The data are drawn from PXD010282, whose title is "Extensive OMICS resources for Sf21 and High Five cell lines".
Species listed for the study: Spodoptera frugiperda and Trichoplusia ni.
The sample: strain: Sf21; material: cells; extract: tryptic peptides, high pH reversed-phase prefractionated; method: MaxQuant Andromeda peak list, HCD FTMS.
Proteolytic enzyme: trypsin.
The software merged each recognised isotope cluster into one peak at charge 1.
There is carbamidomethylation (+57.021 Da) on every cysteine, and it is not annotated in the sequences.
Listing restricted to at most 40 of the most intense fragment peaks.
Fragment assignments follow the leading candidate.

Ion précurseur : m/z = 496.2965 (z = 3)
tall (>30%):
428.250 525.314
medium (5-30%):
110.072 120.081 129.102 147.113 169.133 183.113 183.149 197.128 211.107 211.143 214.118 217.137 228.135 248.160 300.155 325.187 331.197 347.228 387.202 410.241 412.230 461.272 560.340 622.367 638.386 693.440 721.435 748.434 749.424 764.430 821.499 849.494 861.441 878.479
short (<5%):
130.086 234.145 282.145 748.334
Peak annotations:
129.102,y1-H2O
130.086,y1-NH3
147.113,y1
169.133,internal-PV-CO
183.149,internal-LP-CO
197.128,internal-PV
211.143,internal-LP
228.135,internal-VQ
234.145,y2
282.145,internal-PPS
325.187,internal-PVQ
331.197,y3
410.241,y4-H2O
412.230,b4
428.250,y4
525.314,b5
622.367,b6
638.386,y6
693.440,a7
721.435,b7
748.434,y7-H2O
749.424,y7-NH3
821.499,a8
849.494,b8
Putative peptide: ARPSLPVQPLPPSK
Reliability: very high
Mods: none
Formula: C68H115N19O18
Calculated mass: 1485.8667 Da
Bond coverage: 9 of 13